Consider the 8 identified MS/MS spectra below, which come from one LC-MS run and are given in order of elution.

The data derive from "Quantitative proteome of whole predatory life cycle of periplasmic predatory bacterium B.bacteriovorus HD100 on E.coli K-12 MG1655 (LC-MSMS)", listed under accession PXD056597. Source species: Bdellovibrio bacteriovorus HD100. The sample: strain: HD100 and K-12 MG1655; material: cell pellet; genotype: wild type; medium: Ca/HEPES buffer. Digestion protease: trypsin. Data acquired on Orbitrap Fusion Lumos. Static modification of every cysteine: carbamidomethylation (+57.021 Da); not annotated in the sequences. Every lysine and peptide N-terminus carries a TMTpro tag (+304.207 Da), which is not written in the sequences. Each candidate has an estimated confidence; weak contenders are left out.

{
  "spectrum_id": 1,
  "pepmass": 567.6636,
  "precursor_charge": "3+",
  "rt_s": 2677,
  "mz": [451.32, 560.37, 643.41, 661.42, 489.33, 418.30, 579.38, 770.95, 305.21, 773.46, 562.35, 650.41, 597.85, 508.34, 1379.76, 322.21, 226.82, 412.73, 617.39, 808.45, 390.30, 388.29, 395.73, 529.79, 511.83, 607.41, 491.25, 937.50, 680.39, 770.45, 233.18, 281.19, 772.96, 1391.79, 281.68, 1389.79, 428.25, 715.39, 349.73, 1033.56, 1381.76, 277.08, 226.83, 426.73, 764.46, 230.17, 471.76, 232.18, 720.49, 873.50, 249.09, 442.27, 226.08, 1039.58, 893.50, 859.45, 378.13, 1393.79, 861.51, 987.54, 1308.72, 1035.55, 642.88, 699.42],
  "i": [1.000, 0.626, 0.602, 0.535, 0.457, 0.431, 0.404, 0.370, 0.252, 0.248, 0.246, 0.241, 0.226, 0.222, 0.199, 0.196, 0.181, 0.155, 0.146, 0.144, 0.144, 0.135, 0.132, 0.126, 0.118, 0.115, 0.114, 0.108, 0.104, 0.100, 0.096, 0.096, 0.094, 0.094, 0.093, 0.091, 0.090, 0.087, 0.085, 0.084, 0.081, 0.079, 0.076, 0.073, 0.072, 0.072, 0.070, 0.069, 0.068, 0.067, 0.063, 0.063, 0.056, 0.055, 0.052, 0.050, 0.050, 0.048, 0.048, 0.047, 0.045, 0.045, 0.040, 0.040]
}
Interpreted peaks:
y(1)	451.32
y(3)	607.41
y(4)	720.49
b(1)	442.27
b(3)	715.39
b(4)²⁺	426.73
b(5)²⁺	491.25
intact tag	305.21
Likeliest peptide: HICHELGVK (very likely, 90%)
Backbone bonds with an ion: 6 of 8; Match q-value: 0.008; Observed mass: 1699.969 Da
Looks chimeric with: IAATM(+15.99)ENAQK/3 at m/z 567.65, with b(2) 489.33, b(3) 560.37, y(2) 579.38, y(3) 650.41, b(4) 661.42, y(4) 764.46, b(5) 808.45, y(5) 893.50, b(6) 937.50

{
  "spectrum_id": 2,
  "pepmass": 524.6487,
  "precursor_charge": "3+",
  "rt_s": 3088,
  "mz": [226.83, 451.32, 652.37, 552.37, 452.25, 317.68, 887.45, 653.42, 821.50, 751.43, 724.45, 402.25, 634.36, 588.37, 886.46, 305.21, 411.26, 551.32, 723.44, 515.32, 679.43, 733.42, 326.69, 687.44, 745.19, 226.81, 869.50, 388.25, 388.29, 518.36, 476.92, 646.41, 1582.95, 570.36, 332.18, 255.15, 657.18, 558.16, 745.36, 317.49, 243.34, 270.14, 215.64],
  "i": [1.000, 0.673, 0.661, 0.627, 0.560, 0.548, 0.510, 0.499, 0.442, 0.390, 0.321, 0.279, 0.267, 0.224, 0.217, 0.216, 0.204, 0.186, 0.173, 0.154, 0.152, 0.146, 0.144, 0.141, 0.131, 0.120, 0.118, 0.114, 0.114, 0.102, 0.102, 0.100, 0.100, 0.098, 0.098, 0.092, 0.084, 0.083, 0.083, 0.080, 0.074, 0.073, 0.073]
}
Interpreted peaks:
y(1)	451.32
y(2)	552.37
y(3)	653.42
y(4)	724.45
y(5)	821.50
y(5)²⁺	411.26
b(1)	452.25
b(2)	551.32
b(3)	652.37
b(4)	751.43
y(5)-H2O²⁺	402.25
b(3)-CH4SO	588.37
b(3)-H2O	634.36
b(4)-CH4SO	687.44
b(4)-H2O	733.42
a(4)	723.44
int PAT	270.14
intact tag	305.21
Likeliest peptide: M(+15.99)VTVPATTK (near certain, 99%)
Backbone bonds with an ion: 8 of 8; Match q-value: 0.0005; Observed mass: 1570.924 Da

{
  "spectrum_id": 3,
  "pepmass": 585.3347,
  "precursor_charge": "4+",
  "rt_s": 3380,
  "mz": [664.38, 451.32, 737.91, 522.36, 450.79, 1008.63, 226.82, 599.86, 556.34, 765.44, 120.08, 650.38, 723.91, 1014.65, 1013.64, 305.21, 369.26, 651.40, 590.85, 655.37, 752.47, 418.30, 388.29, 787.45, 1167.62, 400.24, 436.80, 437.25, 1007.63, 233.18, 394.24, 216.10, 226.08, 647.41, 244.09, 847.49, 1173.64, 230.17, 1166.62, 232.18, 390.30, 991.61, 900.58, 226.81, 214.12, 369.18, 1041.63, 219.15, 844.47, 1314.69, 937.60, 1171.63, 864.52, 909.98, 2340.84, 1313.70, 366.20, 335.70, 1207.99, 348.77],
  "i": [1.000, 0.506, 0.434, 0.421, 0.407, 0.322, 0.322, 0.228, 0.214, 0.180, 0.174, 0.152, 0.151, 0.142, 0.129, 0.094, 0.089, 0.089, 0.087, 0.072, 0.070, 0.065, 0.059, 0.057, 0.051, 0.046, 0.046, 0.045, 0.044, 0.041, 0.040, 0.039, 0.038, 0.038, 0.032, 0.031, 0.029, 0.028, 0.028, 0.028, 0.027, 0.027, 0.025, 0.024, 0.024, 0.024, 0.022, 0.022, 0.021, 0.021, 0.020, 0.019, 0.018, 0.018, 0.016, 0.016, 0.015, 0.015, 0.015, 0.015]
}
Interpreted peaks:
y(1)	451.32
y(2)	522.36
y(3)	651.40
y(4)	765.44
b(1)²⁺	369.26
b(2)	900.58
b(2)²⁺	450.79
b(4)²⁺	556.34
b(5)²⁺	599.86
b(6)²⁺	664.38
b(7)²⁺	737.91
b(8)²⁺	787.45
b(9)²⁺	844.47
y(5)-NH3	847.49
b(5)-H2O²⁺	590.85
b(6)-H2O²⁺	655.37
int VN	214.12
int NE-CO	216.10
int NE-H2O	226.08
int NE	244.09
immonium F	120.08
intact tag	305.21
Likeliest peptide: KYPNSEFVNEAK (near certain, 99%)
Backbone bonds with an ion: 10 of 11; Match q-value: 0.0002; Observed mass: 2337.310 Da

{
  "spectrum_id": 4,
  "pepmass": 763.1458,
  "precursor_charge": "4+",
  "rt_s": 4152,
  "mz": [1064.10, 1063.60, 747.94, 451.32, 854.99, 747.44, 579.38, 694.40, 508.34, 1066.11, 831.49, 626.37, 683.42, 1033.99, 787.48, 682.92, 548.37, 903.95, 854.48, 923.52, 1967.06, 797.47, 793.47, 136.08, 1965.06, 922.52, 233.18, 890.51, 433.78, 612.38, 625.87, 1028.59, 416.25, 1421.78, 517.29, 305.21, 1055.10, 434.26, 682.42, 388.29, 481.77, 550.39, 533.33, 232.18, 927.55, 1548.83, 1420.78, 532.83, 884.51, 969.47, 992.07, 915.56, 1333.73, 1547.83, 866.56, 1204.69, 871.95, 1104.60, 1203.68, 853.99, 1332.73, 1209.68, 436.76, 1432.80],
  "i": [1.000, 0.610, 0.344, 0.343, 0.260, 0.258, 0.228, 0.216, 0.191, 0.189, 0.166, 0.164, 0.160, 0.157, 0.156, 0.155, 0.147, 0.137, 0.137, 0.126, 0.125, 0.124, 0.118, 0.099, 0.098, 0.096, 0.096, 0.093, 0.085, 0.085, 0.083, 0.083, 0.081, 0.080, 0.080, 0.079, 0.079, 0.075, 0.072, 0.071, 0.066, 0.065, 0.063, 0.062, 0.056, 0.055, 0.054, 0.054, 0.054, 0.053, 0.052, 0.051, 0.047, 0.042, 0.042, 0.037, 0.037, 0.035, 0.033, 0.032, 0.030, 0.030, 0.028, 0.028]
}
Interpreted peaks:
y(1)	451.32
y(2)	550.39
y(5)	884.51
b(9)	1209.68
b(14)²⁺	903.95
b(15)²⁺	969.47
b(16)²⁺	1033.99
a(3)	548.37
immonium Y	136.08
intact tag	305.21
Likeliest peptide: GLTNVTVGYHM(+15.99)SPEMEVYGNVK (very likely, 85%); or GLTNVTVGYHMSPEM(+15.99)EVYGNVK (long shot, 5%)
Backbone bonds with an ion: 7 of 21; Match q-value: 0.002; Observed mass: 3048.554 Da
Looks chimeric with: EKPTWLEVDAGK/3 at m/z 762.45, with y(2) 508.34, y(3) 579.38, y(4) 694.40, y(5) 793.47, b(2) 866.56, y(6) 922.52

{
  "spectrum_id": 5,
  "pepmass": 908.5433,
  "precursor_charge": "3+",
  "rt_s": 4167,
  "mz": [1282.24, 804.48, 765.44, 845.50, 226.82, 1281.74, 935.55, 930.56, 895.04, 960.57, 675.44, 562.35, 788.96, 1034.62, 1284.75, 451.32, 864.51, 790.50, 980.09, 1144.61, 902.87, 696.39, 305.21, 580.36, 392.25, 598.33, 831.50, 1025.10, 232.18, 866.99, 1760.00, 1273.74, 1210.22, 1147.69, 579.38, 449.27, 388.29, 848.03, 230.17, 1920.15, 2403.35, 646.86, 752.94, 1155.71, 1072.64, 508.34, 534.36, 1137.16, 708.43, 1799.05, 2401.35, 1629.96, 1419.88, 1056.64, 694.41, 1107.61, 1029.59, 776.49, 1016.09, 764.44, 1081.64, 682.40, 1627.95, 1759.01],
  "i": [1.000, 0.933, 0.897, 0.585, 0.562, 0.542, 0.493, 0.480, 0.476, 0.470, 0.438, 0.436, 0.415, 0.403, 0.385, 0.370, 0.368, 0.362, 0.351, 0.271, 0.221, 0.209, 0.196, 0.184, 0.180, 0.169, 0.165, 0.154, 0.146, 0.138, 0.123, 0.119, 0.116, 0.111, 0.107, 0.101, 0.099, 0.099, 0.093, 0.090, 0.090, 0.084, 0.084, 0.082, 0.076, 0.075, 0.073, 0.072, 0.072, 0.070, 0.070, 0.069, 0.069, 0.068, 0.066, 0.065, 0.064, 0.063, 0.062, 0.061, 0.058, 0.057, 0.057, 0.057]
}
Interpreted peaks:
y(1)	451.32
y(2)	580.36
y(3)	708.43
y(4)	765.44
y(5)	864.51
y(6)	935.55
y(7)	1034.62
y(8)	1147.69
y(9)²⁺	790.50
y(12)	1920.15
y(12)²⁺	960.57
y(13)²⁺	1025.10
y(14)²⁺	1081.64
b(1)	392.25
b(2)	449.27
b(3)	562.35
b(4)	675.44
b(5)	804.48
b(7)	1029.59
b(8)	1144.61
b(9)²⁺	788.96
b(10)²⁺	845.50
b(11)²⁺	895.04
b(12)²⁺	930.56
b(13)²⁺	980.09
b(15)²⁺	1072.64
b(16)²⁺	1137.16
y(13)-H2O²⁺	1016.09
a(3)	534.36
a(5)	776.49
prec-NH3³⁺	902.87
intact tag	305.21
Likeliest peptide: SGLIEPQDKIVAVGQEK (near certain, 99%)
Backbone bonds with an ion: 15 of 16; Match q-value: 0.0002; Observed mass: 2722.608 Da

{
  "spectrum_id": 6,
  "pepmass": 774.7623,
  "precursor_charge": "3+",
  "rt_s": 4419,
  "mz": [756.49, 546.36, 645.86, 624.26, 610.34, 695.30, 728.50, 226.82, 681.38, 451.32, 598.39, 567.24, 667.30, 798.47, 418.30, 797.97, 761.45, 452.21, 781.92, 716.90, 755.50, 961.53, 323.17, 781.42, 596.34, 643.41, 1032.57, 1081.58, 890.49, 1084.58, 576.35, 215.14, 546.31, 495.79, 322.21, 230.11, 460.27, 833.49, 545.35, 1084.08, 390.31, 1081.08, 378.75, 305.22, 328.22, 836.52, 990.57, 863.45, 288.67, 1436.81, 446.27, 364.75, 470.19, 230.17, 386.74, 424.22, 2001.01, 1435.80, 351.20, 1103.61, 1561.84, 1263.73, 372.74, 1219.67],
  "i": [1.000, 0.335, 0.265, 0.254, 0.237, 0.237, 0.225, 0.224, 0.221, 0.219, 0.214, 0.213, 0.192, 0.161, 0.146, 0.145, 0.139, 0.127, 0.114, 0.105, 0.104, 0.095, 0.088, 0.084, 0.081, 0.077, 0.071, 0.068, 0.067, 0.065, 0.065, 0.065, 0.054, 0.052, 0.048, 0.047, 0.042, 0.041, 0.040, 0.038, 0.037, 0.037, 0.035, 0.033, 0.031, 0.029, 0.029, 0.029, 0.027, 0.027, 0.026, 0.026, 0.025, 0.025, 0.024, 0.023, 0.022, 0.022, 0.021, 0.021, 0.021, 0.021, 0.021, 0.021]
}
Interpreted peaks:
y(1)	451.32
y(2)	598.39
y(3)	761.45
y(4)	890.49
y(5)	961.53
y(6)	1032.57
y(7)	1103.61
b(2)	576.35
b(2)²⁺	288.67
b(4)²⁺	386.74
b(5)²⁺	460.27
b(6)	990.57
b(6)²⁺	495.79
b(7)²⁺	546.31
b(8)	1219.67
b(8)²⁺	610.34
b(9)²⁺	645.86
b(10)²⁺	681.38
b(11)²⁺	716.90
b(12)	1561.84
b(12)²⁺	781.42
intact tag	305.22
b(12)²⁺ iso1	781.92
Likeliest peptide: RDPVFATQAAAEYFK (near certain, 99%)
Backbone bonds with an ion: 12 of 14; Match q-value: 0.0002; Observed mass: 2321.265 Da

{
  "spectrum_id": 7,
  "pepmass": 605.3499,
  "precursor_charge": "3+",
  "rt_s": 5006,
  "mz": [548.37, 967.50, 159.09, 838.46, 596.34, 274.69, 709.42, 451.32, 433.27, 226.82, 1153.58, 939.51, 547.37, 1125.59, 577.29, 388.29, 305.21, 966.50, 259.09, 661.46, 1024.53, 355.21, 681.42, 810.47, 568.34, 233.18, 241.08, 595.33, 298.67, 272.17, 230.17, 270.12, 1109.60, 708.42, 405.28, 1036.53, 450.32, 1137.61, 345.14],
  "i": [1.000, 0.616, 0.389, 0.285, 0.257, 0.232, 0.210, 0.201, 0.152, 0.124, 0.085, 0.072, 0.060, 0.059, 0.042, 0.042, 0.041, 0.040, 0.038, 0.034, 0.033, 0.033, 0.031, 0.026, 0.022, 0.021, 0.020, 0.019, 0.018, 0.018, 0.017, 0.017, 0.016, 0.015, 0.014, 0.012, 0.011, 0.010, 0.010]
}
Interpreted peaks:
y(1)	451.32
y(2)	548.37
y(2)²⁺	274.69
y(3)	661.46
b(1)	433.27
b(2)	596.34
b(3)	709.42
b(4)	838.46
b(5)	967.50
b(6)	1153.58
a(1)	405.28
a(2)	568.34
a(3)	681.42
a(4)	810.47
a(5)	939.51
a(6)	1125.59
int EE-H2O	241.08
int EE	259.09
immonium W	159.09
intact tag	305.21
Likeliest peptide: QYLEEWIPK (near certain, 99%)
Backbone bonds with an ion: 8 of 8; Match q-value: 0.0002; Observed mass: 1813.028 Da

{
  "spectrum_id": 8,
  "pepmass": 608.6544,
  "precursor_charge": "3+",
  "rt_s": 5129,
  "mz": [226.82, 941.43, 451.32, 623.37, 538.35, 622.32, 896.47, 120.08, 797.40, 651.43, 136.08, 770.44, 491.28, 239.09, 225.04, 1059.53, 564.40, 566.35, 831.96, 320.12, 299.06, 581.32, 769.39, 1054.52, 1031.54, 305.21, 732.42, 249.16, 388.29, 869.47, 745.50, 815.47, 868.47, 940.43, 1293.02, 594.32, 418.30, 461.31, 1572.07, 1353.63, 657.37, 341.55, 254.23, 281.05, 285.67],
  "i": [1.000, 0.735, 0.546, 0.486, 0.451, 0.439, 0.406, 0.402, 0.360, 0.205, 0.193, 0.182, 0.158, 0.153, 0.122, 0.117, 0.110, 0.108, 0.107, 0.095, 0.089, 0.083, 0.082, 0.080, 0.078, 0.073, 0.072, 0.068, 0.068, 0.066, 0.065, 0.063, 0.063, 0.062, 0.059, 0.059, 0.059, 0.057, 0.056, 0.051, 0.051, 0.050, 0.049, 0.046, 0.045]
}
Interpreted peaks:
y(1)	451.32
y(2)	566.35
y(3)	623.37
y(4)	770.44
b(2)	491.28
b(3)	622.32
b(4)	769.39
b(6)	941.43
b(7)	1054.52
a(3)	594.32
int FGD	320.12
immonium F	120.08
intact tag	305.21
Likeliest peptide: GEMFGDLFGDK (near certain, 99%)
Backbone bonds with an ion: 8 of 10; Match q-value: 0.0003; Observed mass: 1822.941 Da